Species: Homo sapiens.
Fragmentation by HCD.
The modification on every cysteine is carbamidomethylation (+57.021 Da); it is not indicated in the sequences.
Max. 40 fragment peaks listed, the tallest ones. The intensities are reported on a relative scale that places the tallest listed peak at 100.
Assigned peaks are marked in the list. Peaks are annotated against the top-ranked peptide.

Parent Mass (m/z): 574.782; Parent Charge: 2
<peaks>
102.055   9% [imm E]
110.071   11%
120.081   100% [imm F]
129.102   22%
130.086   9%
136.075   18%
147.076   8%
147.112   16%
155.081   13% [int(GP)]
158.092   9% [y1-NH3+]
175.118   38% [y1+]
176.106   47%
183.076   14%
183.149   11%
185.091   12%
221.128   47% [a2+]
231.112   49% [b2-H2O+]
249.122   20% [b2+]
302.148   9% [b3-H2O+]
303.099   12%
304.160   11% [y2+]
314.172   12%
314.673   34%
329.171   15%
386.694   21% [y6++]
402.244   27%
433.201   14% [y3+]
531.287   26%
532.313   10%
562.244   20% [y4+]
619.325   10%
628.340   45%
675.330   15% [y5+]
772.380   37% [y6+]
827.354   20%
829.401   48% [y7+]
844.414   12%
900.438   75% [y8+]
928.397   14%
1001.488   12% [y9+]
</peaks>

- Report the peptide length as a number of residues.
  Residue count: 10.

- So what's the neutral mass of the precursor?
  Subtract 1.00728 from the m/z and multiply the result by 2: 1147.549 Da.

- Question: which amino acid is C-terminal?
  Arginine [R].

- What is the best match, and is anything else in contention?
  FTAGPLEEER [99%]

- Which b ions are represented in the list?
  b2.

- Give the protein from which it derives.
  Biliverdin reductase A (BLVRA, P53004), residues 152 to 161.